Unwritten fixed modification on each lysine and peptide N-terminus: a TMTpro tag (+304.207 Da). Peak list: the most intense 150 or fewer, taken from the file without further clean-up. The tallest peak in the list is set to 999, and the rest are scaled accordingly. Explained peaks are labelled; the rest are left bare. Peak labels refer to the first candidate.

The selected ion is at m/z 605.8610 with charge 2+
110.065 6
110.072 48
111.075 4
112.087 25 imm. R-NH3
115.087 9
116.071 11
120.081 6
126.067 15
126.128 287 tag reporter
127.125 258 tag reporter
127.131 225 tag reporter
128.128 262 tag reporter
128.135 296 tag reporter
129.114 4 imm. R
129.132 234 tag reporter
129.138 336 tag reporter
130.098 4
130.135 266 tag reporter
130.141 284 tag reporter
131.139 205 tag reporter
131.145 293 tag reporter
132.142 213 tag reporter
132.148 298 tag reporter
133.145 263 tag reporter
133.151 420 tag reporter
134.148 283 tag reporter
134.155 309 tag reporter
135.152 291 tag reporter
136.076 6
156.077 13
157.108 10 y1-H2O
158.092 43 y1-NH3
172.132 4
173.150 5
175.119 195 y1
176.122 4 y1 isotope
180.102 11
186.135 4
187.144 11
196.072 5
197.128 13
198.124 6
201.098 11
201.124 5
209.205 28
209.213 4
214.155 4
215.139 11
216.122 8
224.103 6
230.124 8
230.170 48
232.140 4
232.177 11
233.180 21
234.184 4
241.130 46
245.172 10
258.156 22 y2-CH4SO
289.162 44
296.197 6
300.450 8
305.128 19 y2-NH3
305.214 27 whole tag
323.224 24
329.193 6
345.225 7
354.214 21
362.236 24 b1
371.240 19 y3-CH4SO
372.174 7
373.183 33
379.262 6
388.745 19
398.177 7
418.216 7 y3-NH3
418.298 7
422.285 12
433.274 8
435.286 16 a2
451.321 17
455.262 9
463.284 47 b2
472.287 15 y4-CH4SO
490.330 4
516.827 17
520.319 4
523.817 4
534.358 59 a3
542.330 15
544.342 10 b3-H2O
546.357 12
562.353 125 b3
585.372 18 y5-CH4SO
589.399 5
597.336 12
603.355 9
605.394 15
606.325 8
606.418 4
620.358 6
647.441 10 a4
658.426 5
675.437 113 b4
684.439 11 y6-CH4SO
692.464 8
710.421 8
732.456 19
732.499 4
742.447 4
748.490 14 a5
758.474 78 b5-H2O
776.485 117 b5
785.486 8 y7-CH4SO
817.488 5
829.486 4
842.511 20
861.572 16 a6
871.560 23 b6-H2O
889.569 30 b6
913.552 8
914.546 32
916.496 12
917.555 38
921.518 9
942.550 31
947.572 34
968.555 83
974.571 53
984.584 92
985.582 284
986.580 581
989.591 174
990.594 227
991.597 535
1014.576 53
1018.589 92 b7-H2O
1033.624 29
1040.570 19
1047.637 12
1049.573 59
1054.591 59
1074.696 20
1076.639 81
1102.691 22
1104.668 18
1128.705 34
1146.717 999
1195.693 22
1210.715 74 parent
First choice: GTVLTLM[Oxidation]R (99%)
Calculated mass: 1209.7076 Da | Precursor error: -0.1 ppm | Intensity explained: 58% | Cleavages seen: 7 of 7 | From protein: Mitochondrial carnitine/acylcarnitine carrier protein (SLC25A20, O43772) | Neutral mass: 1209.707 Da | Order not shown by the fragments: none

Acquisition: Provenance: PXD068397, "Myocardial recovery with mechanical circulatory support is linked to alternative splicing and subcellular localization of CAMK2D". The sample material stems from Homo sapiens. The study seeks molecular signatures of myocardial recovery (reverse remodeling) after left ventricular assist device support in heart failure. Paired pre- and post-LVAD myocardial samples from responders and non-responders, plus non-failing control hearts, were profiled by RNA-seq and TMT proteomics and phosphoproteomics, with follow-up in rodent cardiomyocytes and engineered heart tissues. The digesting enzyme was trypsin. Instrument: Q Exactive HF-X. Note that fragments of known charge are reported as if singly charged.